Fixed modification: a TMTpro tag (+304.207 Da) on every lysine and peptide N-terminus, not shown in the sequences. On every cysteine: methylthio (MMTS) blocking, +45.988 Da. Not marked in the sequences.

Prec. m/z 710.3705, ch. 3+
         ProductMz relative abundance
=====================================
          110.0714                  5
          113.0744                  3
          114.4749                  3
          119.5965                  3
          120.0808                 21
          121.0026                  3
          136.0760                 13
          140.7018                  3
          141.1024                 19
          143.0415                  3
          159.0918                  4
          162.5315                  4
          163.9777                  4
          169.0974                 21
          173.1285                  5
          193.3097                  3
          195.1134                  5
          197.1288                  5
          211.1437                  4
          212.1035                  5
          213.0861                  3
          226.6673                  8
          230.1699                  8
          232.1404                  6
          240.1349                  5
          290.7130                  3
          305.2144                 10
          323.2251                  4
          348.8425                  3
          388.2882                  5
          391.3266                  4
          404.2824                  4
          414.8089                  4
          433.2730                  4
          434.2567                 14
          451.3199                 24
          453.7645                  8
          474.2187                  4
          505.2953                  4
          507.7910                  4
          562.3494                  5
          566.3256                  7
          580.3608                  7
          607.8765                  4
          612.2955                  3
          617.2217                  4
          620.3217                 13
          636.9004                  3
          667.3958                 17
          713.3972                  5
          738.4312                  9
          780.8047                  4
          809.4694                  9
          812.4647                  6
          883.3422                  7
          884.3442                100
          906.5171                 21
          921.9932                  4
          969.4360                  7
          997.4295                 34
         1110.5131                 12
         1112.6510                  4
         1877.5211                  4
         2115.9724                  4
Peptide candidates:
  EADCDILIPAASEK (prob. 0.99)
PTMs: only the fixed ones | Elemental formula: C79[13C]14H155N17[15N]4O30S2 | Theoretical neutral mass: 2128.1041 Da | Explained intensity: 61% | Bonds covered: 12 of 13 | Protein match: Glutamate dehydrogenase 1, mitochondrial (GLUD1, P00367) | Residues: 373-386 | Taxon: Homo sapiens | Measured neutral mass: 2128.090 Da | Peptide ends: one end was not made by the enzyme
Marked peaks:
int. PA-CO	141.1024
int. PA	169.0974
int. IP	211.1437
int. PAA	240.1349
whole tag	305.2144
b1	434.2567
y1	451.3199
y6++	453.7645
b2	505.2953
y2-H2O	562.3494
y2	580.3608
b3	620.3217
y3	667.3958
y4	738.4312
y5	809.4694
b5	884.3442
y6	906.5171
a6	969.4360
b6	997.4295
b7	1110.5131

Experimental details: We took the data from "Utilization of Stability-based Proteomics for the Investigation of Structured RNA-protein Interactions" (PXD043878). The analysed material came from Homo sapiens. Conditions of this sample: strain: LNCaP; material: nuclear lysate. For digestion, trypsin was used. Recorded with HCD fragmentation (instrument: Orbitrap Exploris 480).